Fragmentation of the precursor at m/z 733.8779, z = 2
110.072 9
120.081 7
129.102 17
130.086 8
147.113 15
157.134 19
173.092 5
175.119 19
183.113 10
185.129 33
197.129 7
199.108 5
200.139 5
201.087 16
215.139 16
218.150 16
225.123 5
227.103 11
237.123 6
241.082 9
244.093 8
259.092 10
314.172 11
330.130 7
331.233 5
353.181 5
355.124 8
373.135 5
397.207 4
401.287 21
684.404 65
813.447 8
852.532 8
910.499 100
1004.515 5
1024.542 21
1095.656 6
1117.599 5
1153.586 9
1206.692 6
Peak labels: y1 at 175.119, y3 at 401.287, y6 at 684.404, y7 at 813.447, y8 at 910.499, y9 at 1024.542, y10 at 1153.586, b2 at 185.129, b3 at 314.172, a2 at 157.134, int. AE-CO at 173.092, int. PE-CO at 199.108, int. AE at 201.087, int. PE at 227.103, int. EE-H2O at 241.082, int. EN at 244.093, int. EE at 259.092, int. AEE at 330.130, int. EEN-H2O at 355.124, int. EEN at 373.135, int. PADL at 397.207
Possible identities:
- IAEENPEPADLIR (99%)
PTMs: none
Formula: C63H103N17O23
Calculated monoisotopic mass: 1465.7413 Da
Mass error: -0.0 ppm
Backbone bonds with an ion: 8 of 12

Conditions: Species in the dataset: Spodoptera frugiperda and Trichoplusia ni. The sample: strain: Sf21; material: cells; extract: tryptic peptides, high pH reversed-phase prefractionated; method: MaxQuant Andromeda peak list, HCD FTMS. Digestion was done with trypsin. The peak lists were processed by MaxQuant, which moves fragments of known charge to their 1+ m/z.